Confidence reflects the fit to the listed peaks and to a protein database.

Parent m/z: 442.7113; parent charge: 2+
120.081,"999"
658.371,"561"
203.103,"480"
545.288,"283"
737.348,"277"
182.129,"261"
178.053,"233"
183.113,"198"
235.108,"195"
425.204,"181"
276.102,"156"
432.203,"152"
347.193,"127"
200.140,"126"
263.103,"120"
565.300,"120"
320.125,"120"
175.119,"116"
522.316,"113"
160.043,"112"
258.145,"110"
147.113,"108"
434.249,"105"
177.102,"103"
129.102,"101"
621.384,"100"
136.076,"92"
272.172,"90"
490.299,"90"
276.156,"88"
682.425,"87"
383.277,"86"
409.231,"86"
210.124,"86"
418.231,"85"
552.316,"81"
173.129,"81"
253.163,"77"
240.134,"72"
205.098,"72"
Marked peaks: y1 147.113, y2 276.156, y3 347.193, y4 418.231, y5 565.300, y7 737.348, b2 205.098, b3 320.125, y1-H2O 129.102, y2-H2O 258.145, a2 177.102, imm(F) 120.081
Potential peptides:
#1 FGDFAAEK, secure
Modifications: none
Molecular formula: C41H57N9O13
Monoisotopic mass: 883.4076 Da
Precursor error: +0.5 ppm
Matched intensity: 34%
Bonds covered: 7 of 7
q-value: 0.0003
Organism: Mus musculus

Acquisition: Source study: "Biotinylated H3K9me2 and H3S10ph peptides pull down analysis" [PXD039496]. Sample species: Mus musculus. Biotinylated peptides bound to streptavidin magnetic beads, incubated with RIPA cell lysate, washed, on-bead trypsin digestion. Experimental condition: strain: EGFP-SSC cell line; material: spermatogonial stem cell lysate; treatment: H3K9me2 peptide bait; time: 48 h differentiation co-culture; extract: biotin-streptavidin peptide pull-down, on-bead digest. For digestion, trypsin was used. Spectrometer: Orbitrap Fusion Lumos. The software merged each recognised isotope cluster into one peak at charge 1.